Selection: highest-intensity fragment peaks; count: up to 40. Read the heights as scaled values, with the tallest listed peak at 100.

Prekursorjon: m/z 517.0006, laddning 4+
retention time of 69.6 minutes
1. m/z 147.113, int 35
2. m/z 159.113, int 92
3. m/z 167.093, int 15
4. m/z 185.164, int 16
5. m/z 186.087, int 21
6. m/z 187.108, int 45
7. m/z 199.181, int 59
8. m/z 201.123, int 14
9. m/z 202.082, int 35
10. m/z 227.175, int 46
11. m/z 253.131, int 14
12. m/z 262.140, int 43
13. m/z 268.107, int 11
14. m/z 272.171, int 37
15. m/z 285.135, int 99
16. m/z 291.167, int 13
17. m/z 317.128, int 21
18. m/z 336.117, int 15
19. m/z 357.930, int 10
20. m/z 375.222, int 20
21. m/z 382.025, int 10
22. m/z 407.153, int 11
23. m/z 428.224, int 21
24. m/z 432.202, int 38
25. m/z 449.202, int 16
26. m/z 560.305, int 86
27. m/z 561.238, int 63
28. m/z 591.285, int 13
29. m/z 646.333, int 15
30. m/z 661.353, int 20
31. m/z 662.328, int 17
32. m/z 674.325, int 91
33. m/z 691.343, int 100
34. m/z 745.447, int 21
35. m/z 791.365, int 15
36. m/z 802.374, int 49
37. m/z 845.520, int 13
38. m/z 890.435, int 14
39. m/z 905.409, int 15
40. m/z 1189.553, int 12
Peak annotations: 147.11: y1 +K, 428.22: y3 +H[Carbamidomethyl]S, 591.29: y4 +Y, 662.33: y5 +A, 791.37: y6 +E, 905.41: y7 +N, 285.14: b2 +FH, 432.20: b3 +F, 561.24: b4 +E, 674.33: b5 +I, 646.33: a5
Peptide call: FHFEIISNATNEAYH[Carbamidomethyl]SK (confidence 0.50); or FHFEIISNATNEAYHSK[Carbamidomethyl] (confidence 0.15)
The site of the modification is ambiguous.

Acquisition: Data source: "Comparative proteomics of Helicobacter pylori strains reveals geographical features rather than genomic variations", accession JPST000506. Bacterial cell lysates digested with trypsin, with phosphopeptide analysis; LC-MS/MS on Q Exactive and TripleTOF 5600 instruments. The proteins underwent trypsin digestion.